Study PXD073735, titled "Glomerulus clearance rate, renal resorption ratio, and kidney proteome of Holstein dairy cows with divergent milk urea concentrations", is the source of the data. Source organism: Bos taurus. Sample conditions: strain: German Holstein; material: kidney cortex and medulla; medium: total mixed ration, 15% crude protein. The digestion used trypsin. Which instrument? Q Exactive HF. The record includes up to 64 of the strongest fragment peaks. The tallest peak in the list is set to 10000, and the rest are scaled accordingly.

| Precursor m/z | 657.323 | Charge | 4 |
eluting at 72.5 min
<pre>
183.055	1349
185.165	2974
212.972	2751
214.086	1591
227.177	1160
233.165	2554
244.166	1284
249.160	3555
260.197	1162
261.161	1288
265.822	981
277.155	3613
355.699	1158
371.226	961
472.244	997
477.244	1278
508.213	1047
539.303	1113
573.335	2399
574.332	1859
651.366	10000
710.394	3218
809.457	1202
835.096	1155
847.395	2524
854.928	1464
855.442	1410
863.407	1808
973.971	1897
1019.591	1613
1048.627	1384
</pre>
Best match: IYAEDPNNNFM(ox)PGAGPLVHLSTPR
Confidence: 90%
Elemental formula: C116H176N32O36S; Calculated monoisotopic mass: 2625.2646 Da; Share of listed intensity explained: 48%; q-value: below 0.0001; Taxon: Bos taurus; Precursor neutral mass: 2625.263 Da; Order not fixed by the main ion series: I1-Y2, A3-N8, N9-M11, P12-G13, A14-G15, P16-L17, L20-R24
Ions assigned: a2 (249.160) | b2 (277.155) | y6++ (355.699) | y5 (573.335) | y11++ (574.332) | y13++ (651.366) | y6 (710.394) | y7 (809.457) | y16++ (855.442) | y9 (1019.591)